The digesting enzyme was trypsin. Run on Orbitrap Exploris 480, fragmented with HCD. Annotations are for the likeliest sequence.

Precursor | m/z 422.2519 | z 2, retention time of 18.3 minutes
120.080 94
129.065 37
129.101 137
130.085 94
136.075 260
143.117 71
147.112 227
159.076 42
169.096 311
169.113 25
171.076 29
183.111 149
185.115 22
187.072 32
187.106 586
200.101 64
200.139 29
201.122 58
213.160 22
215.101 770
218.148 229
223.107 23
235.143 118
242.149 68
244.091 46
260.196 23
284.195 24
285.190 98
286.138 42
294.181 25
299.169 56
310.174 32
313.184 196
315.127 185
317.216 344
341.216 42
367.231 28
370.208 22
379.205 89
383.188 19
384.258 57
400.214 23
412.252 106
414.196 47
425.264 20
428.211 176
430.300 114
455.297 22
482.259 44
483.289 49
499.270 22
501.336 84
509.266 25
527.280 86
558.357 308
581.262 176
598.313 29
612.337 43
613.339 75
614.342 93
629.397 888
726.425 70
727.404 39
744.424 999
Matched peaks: 147.112 [y_1+] | 218.148 [y_2+] | 317.216 [y_3+] | 430.300 [y_4+] | 501.336 [y_5+] | 558.357 [y_6+] | 629.397 [y_7+] | 744.424 [y_8+] | 215.101 [b_2+] | 286.138 [b_3+] | 414.196 [b_5+] | 527.280 [b_6+] | 129.101 [y_1-H2O+] | 130.085 [y_1-NH3+] | 200.139 [y_2-H2O+] | 201.122 [y_2-NH3+] | 509.266 [b_6-H2O+] | 187.106 [a_2+] | 129.065 [int AG] | 159.076 [int DA-CO] | 187.072 [int DA] | 200.101 [int AGA] | 213.160 [int IV] | 242.149 [int GAI] | 244.091 [int DAG] | 284.195 [int AIV] | 313.184 [int AGAI] | 315.127 [int DAGA] | 341.216 [int GAIV]
Peptide call: VDAGAIVAK
Confidence in the match: confident, 99%
Next best: n/a
Elemental formula: C37H66N10O12 | Matched intensity: 70% | Bond coverage: 8 of 8 | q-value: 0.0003 | Order taken from the database: none